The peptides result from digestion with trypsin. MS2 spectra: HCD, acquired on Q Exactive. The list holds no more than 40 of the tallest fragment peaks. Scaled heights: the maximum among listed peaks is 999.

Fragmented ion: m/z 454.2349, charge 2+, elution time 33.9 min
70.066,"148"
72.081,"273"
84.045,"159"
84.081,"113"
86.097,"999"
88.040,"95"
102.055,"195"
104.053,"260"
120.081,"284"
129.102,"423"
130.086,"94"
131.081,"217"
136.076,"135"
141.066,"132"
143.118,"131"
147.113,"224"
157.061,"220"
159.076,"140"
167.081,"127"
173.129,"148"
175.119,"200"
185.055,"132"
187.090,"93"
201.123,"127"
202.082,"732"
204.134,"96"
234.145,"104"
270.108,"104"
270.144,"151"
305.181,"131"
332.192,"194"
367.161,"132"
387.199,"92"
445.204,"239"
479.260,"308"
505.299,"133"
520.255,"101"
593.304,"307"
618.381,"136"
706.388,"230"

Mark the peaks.
- immonium K-NH3, 84.081
- immonium L/I, 86.097
- immonium F, 120.081
- y1-H2O, 129.102
- y1-NH3, 130.086
- y1, 147.113
- b2-NH3, 185.055
- y2-NH3, 201.123
- b2, 202.082
- y4, 332.192
- y5, 479.260
- y6, 593.304
- y7, 706.388

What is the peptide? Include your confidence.
SNLNFGGAK
Reliability: 99%

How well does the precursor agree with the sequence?
Computed m/z 454.2352, giving -0.8 ppm error.

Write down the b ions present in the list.
b2.

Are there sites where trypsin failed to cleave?
There are none.